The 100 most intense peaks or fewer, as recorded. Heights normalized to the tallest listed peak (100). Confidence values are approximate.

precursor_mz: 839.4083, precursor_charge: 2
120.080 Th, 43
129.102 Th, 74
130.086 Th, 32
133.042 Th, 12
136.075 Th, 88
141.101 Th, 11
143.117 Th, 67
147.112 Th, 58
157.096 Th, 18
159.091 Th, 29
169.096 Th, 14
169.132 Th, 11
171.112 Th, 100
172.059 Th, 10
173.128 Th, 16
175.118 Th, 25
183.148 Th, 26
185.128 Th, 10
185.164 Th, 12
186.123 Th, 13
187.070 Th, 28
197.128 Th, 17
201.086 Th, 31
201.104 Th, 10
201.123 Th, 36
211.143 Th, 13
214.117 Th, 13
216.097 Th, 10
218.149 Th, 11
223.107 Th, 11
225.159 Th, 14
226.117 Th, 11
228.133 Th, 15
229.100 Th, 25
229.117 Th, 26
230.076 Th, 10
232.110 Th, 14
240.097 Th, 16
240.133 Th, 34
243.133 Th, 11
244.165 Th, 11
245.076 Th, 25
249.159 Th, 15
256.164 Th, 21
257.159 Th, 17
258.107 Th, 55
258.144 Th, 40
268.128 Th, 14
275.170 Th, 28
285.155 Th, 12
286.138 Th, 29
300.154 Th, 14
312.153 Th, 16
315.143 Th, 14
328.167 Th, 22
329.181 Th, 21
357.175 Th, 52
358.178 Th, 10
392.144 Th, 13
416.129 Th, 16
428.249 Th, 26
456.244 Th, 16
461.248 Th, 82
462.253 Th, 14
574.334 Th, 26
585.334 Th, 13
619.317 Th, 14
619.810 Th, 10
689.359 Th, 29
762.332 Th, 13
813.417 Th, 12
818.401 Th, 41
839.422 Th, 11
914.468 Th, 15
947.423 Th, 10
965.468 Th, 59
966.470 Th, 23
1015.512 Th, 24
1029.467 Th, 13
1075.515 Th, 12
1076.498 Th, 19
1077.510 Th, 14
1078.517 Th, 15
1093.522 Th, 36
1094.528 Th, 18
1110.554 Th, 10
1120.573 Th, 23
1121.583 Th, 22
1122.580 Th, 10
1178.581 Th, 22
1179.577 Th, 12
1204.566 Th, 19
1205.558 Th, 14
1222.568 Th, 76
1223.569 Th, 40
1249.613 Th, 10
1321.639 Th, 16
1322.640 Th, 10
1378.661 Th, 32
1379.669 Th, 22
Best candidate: VAEGVEQFEDIWQK
Chance of being right: 0.99
Molecular formula: C76H112N18O25
Calculated mass: 1676.8046 Da
Precursor mass error: -1.5 ppm
Share of listed intensity explained: 65%
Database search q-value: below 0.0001
Protein: CCR4-NOT transcription complex subunit 3 (CNOT3, A0A671XBX2)
Position in protein: 18-31
Taxon: Sparus aurata
Fragment ions: {"147.112": "y1", "275.170": "y2", "461.248": "y3", "574.334": "y4", "689.359": "y5", "818.401": "y6", "965.468": "y7", "1093.522": "y8", "1222.568": "y9", "1321.639": "y10", "1378.661": "y11", "171.112": "b2", "300.154": "b3", "357.175": "b4", "456.244": "b5", "129.102": "y1-H2O", "130.086": "y1-NH3", "257.159": "y2-H2O", "258.144": "y2-NH3", "1075.515": "y8-H2O", "1076.498": "y8-NH3", "1204.566": "y9-H2O", "143.117": "a2", "329.181": "a4", "428.249": "a5", "157.096": "int GV", "187.070": "int EG", "201.086": "int AE", "201.123": "int VE-CO", "229.117": "int VE", "240.097": "int EQ-H2O", "245.076": "int ED", "258.107": "int EQ", "268.128": "int EGV-H2O", "286.138": "int EGV", "315.143": "int WQ", "392.144": "int FED", "120.080": "immonium F", "159.091": "immonium W", "358.178": "b4 isotope", "462.253": "y3 isotope", "966.470": "y7 isotope", "1077.510": "y8-NH3 isotope", "1078.517": "y8-NH3 2nd isotope", "1094.528": "y8 isotope", "1223.569": "y9 isotope", "1322.640": "y10 isotope", "1379.669": "y11 isotope"}

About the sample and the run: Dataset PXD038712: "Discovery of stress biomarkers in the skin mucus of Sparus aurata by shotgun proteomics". The sample was prepared from Sparus aurata. Digest: trypsin. The instrument used was Q Exactive.